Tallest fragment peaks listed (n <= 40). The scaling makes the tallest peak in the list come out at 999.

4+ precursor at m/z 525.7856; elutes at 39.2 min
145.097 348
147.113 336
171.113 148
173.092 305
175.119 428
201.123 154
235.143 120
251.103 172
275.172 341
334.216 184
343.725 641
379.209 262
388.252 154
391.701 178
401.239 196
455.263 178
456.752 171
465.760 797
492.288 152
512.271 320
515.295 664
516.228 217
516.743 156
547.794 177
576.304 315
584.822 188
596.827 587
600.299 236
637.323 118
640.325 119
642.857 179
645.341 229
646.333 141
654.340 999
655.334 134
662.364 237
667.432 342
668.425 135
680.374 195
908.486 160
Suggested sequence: IQHLSTIDYVEDGKGIRR
Conf.: near certain
Modifications: none; Precursor mass error: +0.4 ppm; Explained intensity: 53%; Protein: FERM domain-containing protein 8 (FRMD8, Q9BZ67); Residues: 414-431; Organism: Homo sapiens
Fragment assignments: 171.113 [int. GI], 175.119 [y1], 201.123 [int. LS], 343.725 [y6^2], 379.209 [b3], 401.239 [y7^2], 456.752 [y8-H2O^2], 465.760 [y8^2], 515.295 [y9^2], 596.827 [y10^2], 645.341 [y11-H2O^2], 654.340 [y11^2], 662.364 [b6-H2O], 680.374 [b6], 908.486 [b8]

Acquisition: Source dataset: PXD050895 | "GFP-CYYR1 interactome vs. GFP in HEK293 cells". organism=Homo sapiens. Experimental condition: strain: HEK293; material: cell lysate; extract: GFP-Trap affinity pull-down. The proteins were cleaved with trypsin. Fragmentation was carried out by HCD, with Q Exactive HF-X as the instrument.